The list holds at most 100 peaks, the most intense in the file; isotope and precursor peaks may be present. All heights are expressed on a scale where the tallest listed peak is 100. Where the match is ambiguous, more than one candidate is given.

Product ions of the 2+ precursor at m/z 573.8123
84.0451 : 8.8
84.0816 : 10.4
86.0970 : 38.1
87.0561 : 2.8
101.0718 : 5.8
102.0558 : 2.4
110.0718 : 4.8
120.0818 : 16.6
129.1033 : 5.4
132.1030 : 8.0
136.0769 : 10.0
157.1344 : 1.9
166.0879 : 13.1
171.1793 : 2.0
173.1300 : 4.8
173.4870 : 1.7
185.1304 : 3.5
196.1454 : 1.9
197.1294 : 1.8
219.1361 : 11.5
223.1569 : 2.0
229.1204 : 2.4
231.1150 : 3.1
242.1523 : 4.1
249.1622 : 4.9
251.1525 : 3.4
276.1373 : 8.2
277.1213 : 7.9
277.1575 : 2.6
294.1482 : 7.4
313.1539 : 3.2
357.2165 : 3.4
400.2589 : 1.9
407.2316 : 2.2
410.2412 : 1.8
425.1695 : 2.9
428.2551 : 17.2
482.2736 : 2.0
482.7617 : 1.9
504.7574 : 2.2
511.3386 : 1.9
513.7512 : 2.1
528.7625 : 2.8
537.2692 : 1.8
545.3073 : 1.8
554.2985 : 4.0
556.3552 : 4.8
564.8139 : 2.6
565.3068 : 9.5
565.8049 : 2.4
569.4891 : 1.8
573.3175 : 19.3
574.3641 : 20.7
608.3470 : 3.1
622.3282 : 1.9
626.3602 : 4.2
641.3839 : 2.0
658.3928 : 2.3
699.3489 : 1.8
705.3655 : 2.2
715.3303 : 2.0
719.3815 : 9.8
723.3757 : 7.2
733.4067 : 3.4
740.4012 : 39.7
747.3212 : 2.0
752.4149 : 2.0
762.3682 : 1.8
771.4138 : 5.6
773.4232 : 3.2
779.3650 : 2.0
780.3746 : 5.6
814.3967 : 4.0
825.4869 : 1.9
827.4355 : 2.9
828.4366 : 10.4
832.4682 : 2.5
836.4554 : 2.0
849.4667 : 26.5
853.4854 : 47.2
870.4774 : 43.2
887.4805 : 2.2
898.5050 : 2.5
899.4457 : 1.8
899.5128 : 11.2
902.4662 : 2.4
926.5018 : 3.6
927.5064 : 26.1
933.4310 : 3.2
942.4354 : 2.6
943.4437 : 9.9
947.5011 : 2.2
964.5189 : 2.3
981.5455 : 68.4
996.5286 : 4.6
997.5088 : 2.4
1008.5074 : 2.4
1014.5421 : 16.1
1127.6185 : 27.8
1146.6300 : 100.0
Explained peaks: y1 +F 166.0879, y2 +Q 294.1482, y3 +L 407.2316, y5 +TN 622.3282, y6 +P 719.3815, b3 +KLD 357.2165, b4 +A 428.2551, b6 +PT 626.3602, b7 +N 740.4012, b8 +L 853.4854, b9 +Q 981.5455, y2-H2O 276.1373, y2-NH3 277.1213, b4-H2O 410.2412, b6-H2O 608.3470, b7-NH3 723.3757, b8-NH3 836.4554, b9-NH3 964.5189, b9-H2O++ 482.2736, b9-NH3++ 482.7617, a4 400.2589, a8 825.4869, prec-H2O++ 564.8139, prec-NH3++ 565.3068, prec 1146.6300, PTN internal 313.1539, PTNLQ internal 554.2985, immonium Q-NH3 84.0451, immonium K-NH3 84.0816, immonium L/I 86.0970, immonium N 87.0561, immonium Q 101.0718, immonium F 120.0818, prec-NH3++ 13C 565.8049
Peptide call: KLDAPTNLQF (99%)
Modified residues: none
Chemical formula: C52H83N13O16
Theoretical neutral mass: 1145.6081 Da
Explained intensity: 54%
Bonds covered: 7 of 9
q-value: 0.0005
Precursor neutral mass: 1145.610 Da
Order not fixed by the main ion series: K1-D3

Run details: The sample was sourced from Homo sapiens. The sample: run type: fraction series; strain: SK-N-MC expressing HLA-A*02:01; material: cells; health: Ewing sarcoma; treatment: untreated; extract: HLA class I peptides (bb7.2 immunoprecipitation); fraction: 2. Enzyme: none (no digestion step). MS/MS acquired on Orbitrap Fusion.